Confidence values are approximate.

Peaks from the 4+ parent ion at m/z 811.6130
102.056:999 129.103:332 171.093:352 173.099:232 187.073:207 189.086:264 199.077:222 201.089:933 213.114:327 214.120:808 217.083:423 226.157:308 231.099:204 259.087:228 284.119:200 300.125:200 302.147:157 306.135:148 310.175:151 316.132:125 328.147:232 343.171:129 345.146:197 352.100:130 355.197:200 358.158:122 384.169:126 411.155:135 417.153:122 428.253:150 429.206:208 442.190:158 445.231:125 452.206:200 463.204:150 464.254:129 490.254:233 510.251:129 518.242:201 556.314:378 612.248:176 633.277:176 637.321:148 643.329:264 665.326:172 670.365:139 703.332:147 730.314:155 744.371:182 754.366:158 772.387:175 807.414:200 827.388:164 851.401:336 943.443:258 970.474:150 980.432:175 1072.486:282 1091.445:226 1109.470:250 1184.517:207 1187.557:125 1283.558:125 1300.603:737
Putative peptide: VNVKDSEGNEIDPKEYFGEEEVAETESEA
ID confidence: 90%
PTMs: none
Molecular formula: C137H207N33O58
Precursor error: -1.0 ppm
Intensity explained: 37%
From protein: Trigger factor (tig, Q8NMZ9)
Protein positions: 421-449
Order not shown by the fragments: V1-N2, V3-D5, G8-N9, I11-D12, P13-E26, S27-A29
Peak annotations:
306.135 → y3
214.120 → b2
556.314 → b5
643.329 → b6
772.387 → b7
943.443 → b9
1072.486 → b10
1300.603 → b12
201.089 → y2-H2O
754.366 → b7-H2O
1283.558 → b12-NH3
355.197 → PKE internal
665.326 → PKEYF internal
102.056 → E immonium

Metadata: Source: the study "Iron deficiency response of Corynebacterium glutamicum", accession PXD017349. The analysed material came from Corynebacterium glutamicum ATCC 13032. Protease for the digest: trypsin. Spectra from TripleTOF 6600.